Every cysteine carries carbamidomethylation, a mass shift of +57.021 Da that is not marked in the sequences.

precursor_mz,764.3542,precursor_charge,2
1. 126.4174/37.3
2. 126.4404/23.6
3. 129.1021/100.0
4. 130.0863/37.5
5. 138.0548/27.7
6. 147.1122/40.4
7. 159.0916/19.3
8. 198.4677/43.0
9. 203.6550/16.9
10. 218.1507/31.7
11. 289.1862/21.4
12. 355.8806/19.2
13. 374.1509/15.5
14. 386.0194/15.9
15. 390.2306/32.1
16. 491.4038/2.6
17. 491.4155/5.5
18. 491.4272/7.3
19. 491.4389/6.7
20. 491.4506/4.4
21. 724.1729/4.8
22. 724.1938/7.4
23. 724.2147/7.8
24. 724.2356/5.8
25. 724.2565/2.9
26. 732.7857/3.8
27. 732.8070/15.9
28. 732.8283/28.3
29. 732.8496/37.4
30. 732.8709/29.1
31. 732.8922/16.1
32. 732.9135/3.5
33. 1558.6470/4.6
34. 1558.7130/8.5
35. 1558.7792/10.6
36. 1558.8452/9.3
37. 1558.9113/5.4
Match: AM[Oxidation]GSSHDHWLTAAK
Confidence: 90%
Monoisotopic mass: 1526.6936 Da
Precursor error: +0.2 ppm
Matched intensity: 40%
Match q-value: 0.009
Protein: Arginine biosynthesis bifunctional protein ArgJ, mitochondrial (SMACR_03990, A0A8S8ZZZ4)
Position in protein: 182-195
Organism: Sordaria macrospora
Observed mass: 1526.694 Da
Ion assignments: y1-H2O (129.1021), y1 (147.1122), y1-NH3 (130.0863), y4 (390.2306), y2 (218.1507), y3 (289.1862), Imm-W (159.0916)

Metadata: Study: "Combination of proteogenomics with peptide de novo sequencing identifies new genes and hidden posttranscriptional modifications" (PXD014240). Sample organism: Sordaria macrospora. The sample: strain: R19027 (wild type); genotype: wild type; genome: PRJNA391581; material: mycelium; time: 7 days; medium: BMM liquid medium; method: trypsin digestion, pH 8. The sample was digested using trypsin.